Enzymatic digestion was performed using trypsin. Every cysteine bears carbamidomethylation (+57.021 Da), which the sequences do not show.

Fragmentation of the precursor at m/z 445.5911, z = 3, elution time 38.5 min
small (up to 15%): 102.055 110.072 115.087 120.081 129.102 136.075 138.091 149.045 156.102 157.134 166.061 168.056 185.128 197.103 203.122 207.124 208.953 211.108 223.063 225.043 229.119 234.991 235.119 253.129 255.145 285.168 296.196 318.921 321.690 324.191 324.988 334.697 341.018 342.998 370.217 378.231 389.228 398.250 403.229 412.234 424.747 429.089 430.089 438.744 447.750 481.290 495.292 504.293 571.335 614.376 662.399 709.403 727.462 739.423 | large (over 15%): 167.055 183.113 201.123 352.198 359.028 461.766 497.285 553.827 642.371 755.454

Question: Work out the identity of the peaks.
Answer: 497.285 -> y9++, 201.123 -> a2+, 352.198 -> y3+, 461.766 -> y8++, 553.827 -> y10++, 255.145 -> y2+, 110.072 -> Imm-H, 324.191 -> b3-H2O+, 120.081 -> Imm-F, 229.119 -> b2+, 211.108 -> b2-H2O+, 102.055 -> a1+, 709.403 -> y6+, 285.168 -> int. AGR, 398.250 -> int. LAGR

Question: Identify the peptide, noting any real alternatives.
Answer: EVLAGRPLFPHV
P(correct): 0.99